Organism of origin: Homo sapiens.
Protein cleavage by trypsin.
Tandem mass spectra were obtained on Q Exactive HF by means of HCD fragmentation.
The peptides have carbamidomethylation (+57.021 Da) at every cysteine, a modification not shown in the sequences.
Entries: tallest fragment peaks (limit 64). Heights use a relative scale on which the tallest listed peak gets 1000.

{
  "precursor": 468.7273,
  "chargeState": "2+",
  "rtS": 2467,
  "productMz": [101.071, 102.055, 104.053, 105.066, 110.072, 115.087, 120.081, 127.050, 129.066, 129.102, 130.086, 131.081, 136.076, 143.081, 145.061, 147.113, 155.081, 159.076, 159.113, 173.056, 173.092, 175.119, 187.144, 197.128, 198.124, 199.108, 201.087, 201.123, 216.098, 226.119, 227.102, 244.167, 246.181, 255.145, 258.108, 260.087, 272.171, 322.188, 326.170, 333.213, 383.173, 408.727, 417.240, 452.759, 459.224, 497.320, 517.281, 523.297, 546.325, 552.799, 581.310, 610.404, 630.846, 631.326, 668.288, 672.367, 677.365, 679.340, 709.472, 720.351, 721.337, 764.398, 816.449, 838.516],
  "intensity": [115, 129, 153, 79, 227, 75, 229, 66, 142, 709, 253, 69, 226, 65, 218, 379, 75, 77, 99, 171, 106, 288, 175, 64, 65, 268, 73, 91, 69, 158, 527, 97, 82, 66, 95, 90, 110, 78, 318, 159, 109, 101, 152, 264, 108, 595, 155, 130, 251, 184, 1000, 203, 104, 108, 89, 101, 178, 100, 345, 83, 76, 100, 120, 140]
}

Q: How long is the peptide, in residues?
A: 9 residues long.

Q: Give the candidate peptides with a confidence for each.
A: DGSMNVSVK
How sure: very high
Competing matches: none found

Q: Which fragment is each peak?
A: y1-H2O (129.102), y1 (147.113), y1-NH3 (130.086), y5 (546.325), a2 (145.061), y6 (677.365), b2 (173.056), y3 (333.213), imm(M) (104.053), y7 (764.398), b3 (260.087), y2 (246.181)

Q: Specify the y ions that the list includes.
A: y1, y2, y3, y5, y6 and y7.

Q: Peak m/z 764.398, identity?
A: m/z 764.398 represents y7, namely the last 7 residues (SMNVSVK), charge 1+.